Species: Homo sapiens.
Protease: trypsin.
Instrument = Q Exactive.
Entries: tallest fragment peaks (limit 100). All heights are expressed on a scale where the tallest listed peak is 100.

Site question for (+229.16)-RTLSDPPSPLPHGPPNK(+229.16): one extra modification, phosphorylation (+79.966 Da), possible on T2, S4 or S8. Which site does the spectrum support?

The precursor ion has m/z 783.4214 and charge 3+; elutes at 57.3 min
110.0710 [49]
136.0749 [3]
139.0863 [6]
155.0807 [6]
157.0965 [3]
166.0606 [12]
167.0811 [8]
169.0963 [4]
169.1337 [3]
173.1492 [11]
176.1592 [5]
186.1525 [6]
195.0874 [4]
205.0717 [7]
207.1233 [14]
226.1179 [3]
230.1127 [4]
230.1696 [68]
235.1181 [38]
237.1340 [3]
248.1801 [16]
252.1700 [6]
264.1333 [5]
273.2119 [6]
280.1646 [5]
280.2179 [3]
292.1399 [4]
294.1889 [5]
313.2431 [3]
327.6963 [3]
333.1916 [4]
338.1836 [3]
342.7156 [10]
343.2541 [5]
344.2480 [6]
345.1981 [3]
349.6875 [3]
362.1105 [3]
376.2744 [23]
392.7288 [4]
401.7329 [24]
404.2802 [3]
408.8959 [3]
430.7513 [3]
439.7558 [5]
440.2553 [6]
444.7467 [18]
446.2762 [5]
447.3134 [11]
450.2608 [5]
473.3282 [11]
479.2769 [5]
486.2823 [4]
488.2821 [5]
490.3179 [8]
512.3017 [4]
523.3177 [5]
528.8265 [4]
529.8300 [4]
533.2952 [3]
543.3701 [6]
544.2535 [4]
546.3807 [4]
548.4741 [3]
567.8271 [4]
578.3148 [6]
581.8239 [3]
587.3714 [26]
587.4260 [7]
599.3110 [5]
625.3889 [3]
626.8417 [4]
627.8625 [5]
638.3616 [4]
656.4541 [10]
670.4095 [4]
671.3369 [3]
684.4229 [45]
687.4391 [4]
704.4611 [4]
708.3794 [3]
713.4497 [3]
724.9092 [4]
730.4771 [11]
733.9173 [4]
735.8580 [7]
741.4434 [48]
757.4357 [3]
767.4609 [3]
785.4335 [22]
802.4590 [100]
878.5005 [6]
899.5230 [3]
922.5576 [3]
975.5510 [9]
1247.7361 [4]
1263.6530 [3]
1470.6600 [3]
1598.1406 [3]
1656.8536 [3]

The modified site is S8, giving (+229.16)-RTLSDPPS(+79.97)PLPHGPPNK(+229.16). b5++ at 401.7329, b6++ at 450.2608 and b5 at 802.4590 will fit S8 but will not fit S4. S8 fits b5++ at 401.7329, b6++ at 450.2608 and b5 at 802.4590; the alternative, T2, fails to.

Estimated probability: 99%
Fragment matches: b5 = 802.4590, whole tag = 230.1696, imm H = 110.0710, y5 = 741.4434, y4 = 684.4229, internal PH = 235.1181, y3 = 587.3714, b5++ = 401.7329, y1 = 376.2744, b5-NH3 = 785.4335, internal PH-CO = 207.1233, y4++ = 342.7156, y7 = 975.5510, y2 = 490.3179, y6 = 878.5005, internal GP = 155.0807, y6++ = 439.7558, y10-H3PO4++ = 627.8625, b6++ = 450.2608, y3++ = 294.1889, y7++ = 488.2821, internal PHG = 292.1399, internal HG = 195.0874, b10-H3PO4++ = 638.3616, b5-H2O++ = 392.7288, b4-NH3 = 670.4095, b4 = 687.4391, y12-H3PO4++ = 724.9092, b9-H3PO4++ = 581.8239, b6 = 899.5230, b8-H3PO4++ = 533.2952, internal PPS(+79.97) = 362.1105